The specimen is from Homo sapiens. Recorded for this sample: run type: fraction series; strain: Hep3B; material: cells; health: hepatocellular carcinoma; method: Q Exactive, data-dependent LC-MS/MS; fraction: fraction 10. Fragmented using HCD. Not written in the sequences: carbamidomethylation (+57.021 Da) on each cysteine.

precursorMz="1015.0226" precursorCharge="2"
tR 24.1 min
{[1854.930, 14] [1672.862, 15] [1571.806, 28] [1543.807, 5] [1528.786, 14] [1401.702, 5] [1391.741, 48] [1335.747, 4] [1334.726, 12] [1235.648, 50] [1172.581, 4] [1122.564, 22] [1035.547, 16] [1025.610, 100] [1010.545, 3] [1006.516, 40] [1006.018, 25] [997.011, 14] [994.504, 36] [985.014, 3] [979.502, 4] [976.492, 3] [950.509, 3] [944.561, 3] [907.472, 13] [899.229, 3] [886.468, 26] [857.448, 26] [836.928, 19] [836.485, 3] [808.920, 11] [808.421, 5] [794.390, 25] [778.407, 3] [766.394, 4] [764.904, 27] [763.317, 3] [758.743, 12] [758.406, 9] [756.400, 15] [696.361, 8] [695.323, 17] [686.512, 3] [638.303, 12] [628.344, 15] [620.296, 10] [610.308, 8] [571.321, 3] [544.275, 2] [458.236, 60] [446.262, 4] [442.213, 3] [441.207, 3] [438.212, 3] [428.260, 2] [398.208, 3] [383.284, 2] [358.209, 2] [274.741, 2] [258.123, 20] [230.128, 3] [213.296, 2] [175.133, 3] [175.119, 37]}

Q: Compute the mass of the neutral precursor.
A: (m/z − 1.00728) × 2 = 2028.031 Da.

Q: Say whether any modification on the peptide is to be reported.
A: No, nothing to report.

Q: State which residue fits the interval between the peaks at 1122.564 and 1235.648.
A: Spacing 113.084 -> leucine or isoleucine (L/I), residue mass 113.084.

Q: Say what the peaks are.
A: 175.119 = y1 +R, 458.236 = y4 +PAD, 571.321 = y5 +L, 628.344 = y6 +G, 756.400 = y7 +Q, 857.448 = y8 +T, 994.504 = y9 +H, 1122.564 = y10 +Q, 1235.648 = y11 +L, 1334.726 = y12 +V, 1391.741 = y13 +G, 1528.786 = y14 +H, 764.904 = y14 2+, 808.421 = y15 2+ +S, 1672.862 = y16 +G, 836.928 = y16 2+, 886.468 = y17 2+ +V, 979.502 = y18 2+ +W, 258.123 = b2 +AW, 638.303 = b6, 695.323 = b7 +G, 794.390 = b8 +V, 907.472 = b9 +L, 1035.547 = b10 +Q, 1172.581 = b11 +H, 1401.702 = b13 +TQ, 1571.806 = b15 +GL, 1854.930 = b18 +PAD, 441.207 = y4-NH3, 976.492 = y9-H2O, 620.296 = b6-H2O, 230.128 = a2, 610.308 = a6, 766.394 = a8, 1543.807 = a15, 1006.018 = parent-H2O 2+, 1006.516 = parent-NH3 2+

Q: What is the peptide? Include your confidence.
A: AWVGSHGVLQHTQGLPADR
Assignment confidence: confident

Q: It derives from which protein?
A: Thyroid receptor-interacting protein 6 (TRIP6, Q15654), residues 67 to 85.

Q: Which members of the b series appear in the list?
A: b2, b6, b7, b8, b9, b10, b11, b13, b15 and b18.

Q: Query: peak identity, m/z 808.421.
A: Peak m/z 808.421 -> y15 2+: the last 15 residues (SHGVLQHTQGLPADR), charge 2+.

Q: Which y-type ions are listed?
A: y1, y4, y5, y6, y7, y8, y9, y10, y11, y12, y13, y14, y15, y16, y17 and y18.